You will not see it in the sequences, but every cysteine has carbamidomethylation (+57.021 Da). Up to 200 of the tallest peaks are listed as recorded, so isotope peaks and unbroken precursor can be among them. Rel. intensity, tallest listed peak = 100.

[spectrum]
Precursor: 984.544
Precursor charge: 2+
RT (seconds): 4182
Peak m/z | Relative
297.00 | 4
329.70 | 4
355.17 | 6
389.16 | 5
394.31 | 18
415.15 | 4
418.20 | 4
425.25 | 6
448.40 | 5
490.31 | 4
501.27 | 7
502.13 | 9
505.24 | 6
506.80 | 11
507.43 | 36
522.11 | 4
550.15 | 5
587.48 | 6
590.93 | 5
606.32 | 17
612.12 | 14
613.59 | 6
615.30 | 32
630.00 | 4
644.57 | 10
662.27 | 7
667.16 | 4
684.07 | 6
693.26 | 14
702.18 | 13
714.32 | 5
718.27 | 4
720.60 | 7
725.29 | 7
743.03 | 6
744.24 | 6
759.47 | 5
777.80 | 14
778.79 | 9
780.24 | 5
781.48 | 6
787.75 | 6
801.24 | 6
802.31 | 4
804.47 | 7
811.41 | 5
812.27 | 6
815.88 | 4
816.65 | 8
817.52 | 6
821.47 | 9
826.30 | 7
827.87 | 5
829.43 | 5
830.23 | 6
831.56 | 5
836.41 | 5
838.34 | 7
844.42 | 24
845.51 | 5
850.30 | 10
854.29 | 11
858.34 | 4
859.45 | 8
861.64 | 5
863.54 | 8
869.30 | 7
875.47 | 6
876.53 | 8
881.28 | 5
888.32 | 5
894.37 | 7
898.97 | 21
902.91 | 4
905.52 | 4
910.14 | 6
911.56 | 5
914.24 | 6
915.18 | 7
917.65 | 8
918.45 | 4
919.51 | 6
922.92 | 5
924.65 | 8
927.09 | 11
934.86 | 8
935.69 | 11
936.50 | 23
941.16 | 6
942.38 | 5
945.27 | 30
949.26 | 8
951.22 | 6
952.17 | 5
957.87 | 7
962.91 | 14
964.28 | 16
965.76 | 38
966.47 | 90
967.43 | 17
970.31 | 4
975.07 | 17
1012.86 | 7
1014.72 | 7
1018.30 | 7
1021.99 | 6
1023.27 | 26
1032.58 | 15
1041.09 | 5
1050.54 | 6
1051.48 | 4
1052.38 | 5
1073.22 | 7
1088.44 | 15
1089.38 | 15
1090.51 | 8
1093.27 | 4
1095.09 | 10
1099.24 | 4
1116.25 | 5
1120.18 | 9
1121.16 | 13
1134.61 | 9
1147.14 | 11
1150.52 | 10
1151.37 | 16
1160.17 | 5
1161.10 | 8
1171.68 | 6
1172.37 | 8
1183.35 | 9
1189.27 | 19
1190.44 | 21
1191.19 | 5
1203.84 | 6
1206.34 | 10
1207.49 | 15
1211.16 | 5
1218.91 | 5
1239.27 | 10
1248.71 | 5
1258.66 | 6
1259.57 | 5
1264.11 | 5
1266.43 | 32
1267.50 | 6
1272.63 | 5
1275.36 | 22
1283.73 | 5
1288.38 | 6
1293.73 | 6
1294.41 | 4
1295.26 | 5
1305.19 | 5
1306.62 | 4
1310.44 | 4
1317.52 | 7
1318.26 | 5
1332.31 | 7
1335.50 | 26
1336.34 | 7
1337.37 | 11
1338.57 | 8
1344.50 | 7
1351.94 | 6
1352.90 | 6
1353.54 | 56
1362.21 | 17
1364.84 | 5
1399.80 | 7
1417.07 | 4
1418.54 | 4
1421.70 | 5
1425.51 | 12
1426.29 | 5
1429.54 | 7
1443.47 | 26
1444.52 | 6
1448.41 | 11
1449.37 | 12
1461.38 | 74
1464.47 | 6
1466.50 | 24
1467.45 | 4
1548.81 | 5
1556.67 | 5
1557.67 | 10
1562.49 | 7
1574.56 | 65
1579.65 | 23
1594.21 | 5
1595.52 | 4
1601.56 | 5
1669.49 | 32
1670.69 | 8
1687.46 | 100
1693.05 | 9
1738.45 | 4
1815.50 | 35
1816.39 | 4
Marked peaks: b(15) at 1687.46 | b(13) at 1461.38 | b(14) at 1574.56 | y(12) at 1353.54 | y(4) at 507.43 | b(16) at 1815.50 | y(11) at 1266.43 | b(5) at 615.30 | b(8) at 945.27 | y(9) at 1023.27 | b(13)-H2O at 1443.47 | y(12)-H2O at 1335.50 | y(13) at 1466.50 | y(8) at 936.50 | y(14) at 1579.65 | b(11) at 1275.36 | y(5) at 606.32 | y(10) at 1151.37 | y(6) at 693.26 | b(6) at 702.18 | y(15) 2+ at 854.29 | b(10) at 1147.14 | b(14)-NH3 at 1557.67 | b(4) at 502.13 | y(7) at 821.47 | y(12)-H2O iso1 at 1336.34 | b(12)-H2O at 1344.50 | y(11) iso1 at 1267.50 | b(14)-H2O at 1556.67 | b(16) iso1 at 1816.39 | y(13) iso1 at 1467.45
Top candidate: FIQLLSDQSDQSVLIQK[Label:13C(6)] (confidence 99%)
Modifications: a heavy SILAC label on K17; Chemical formula: C81[13C]6H144N22O29; Share of listed intensity explained: 36%; Protein match: Importin-7 (Ipo7, Q9EPL8); Species: Mus musculus; Measured neutral mass: 1967.073 Da; Stretches of unproven order: F1-I2

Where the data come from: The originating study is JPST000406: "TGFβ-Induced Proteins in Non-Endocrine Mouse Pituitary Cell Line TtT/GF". The analysed material came from Mus musculus. Conditions of this sample: strain: TtT/GF; material: cultured cells; silac mix: vehicle (light) and SB431542 TGFβ receptor I inhibitor (heavy); fraction: fraction 2. Digestion of the proteins employed trypsin. MS/MS acquired on LTQ Orbitrap. Fragments were measured at unit resolution, so match them within 0.5 m/z.